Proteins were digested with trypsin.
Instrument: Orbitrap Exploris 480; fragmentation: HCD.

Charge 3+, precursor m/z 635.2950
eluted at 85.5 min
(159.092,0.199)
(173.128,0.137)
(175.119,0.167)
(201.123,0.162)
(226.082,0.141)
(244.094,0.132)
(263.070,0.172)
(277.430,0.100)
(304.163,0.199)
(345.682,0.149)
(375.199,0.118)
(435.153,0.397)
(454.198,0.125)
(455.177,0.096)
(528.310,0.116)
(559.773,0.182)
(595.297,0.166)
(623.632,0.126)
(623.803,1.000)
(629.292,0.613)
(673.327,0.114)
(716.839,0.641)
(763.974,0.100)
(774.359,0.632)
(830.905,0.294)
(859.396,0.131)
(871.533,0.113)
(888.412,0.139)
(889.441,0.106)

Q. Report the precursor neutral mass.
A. With 1.00728 as the proton mass, (m/z − 1.00728) × 3 = 1902.863 Da.

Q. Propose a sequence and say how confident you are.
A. QDIDWGALEGETREER, probability 0.99

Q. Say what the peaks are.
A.
159.092,Imm-W
175.119,y1
226.082,b2-H2O
244.094,b2
304.163,y2
345.682,y5++
454.198,b4-H2O
455.177,b4-NH3
559.773,y9++
595.297,y10++
623.803,y11++
629.292,p-H2O+++
673.327,y5-NH3
716.839,y12++
774.359,y13++
830.905,y14++
859.396,y7-NH3
888.412,y15++

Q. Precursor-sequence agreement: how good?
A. The m/z should be 635.2975 in theory, so the error is -4.0 ppm.

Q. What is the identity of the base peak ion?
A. The identity of the m/z 623.803 peak is y11++: the last 11 residues (GALEGETREER), charge 2+.

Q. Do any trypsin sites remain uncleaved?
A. Missed cleavages: 1; C-terminal to R13.

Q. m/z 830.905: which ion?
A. The signal at m/z 830.905 corresponds to y14++, namely the last 14 residues (IDWGALEGETREER), charge 2+.